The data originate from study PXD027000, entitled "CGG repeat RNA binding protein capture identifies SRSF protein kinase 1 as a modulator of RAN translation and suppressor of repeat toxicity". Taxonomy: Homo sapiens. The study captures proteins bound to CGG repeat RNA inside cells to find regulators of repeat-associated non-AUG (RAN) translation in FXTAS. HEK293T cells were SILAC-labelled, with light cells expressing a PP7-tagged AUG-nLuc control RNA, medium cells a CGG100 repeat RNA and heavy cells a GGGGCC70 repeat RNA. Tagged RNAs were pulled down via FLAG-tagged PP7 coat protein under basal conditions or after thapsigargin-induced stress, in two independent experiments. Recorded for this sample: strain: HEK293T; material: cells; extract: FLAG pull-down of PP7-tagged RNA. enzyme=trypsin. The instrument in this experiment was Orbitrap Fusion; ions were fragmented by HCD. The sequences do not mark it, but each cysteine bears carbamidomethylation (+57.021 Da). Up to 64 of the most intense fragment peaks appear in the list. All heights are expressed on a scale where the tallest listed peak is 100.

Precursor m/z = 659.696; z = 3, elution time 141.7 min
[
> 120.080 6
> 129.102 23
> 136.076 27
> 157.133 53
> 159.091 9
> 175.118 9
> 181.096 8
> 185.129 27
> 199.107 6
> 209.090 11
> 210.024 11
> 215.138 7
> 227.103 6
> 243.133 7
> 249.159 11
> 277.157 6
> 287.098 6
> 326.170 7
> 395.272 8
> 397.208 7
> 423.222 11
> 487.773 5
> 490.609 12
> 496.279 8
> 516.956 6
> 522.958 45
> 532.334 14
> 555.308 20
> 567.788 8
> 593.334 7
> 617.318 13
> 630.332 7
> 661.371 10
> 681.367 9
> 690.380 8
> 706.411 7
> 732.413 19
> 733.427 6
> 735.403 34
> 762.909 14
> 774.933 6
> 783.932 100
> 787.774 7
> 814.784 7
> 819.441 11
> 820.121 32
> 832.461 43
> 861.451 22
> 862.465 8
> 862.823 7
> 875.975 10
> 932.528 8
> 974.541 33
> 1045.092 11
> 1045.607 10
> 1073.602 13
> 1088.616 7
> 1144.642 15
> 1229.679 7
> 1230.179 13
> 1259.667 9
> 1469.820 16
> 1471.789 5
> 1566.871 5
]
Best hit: AIEPPPLDAVIEAEHTLR[Label:13C(6)] 99%
Modifications: a heavy SILAC label on R18; Formula: C82[13C]6H143N23O28; Intensity explained: 58%; Backbone bonds with an ion: 13 of 17; From protein: ATP-dependent RNA helicase A (DHX9, Q08211); Precursor neutral mass: 1976.066 Da; Order not fixed by the main ion series: A1-I2, P6-L7, T16-R18
Annotated peaks:
ion	m/z
y3	395.27
y4	532.33
y5	661.37
y6	732.41
y7	861.45
y8	974.54
y8^2+	487.77
y9	1073.60
y10	1144.64
y11	1259.67
y11^2+	630.33
y13	1469.82
y13^2+	735.40
y14	1566.87
y14^2+	783.93
y15^2+	832.46
y15^3+	555.31
b2	185.13
y14-H2O^2+	774.93
a2	157.13
internal-EP-CO	199.11
internal-EP-H2O	209.09
internal-TL	215.14
internal-EP	227.10
internal-IE	243.13
internal-PLD	326.17
internal-PLDA	397.21
internal-PPLD	423.22
internal-PLDAV	496.28
internal-PPLDAV	593.33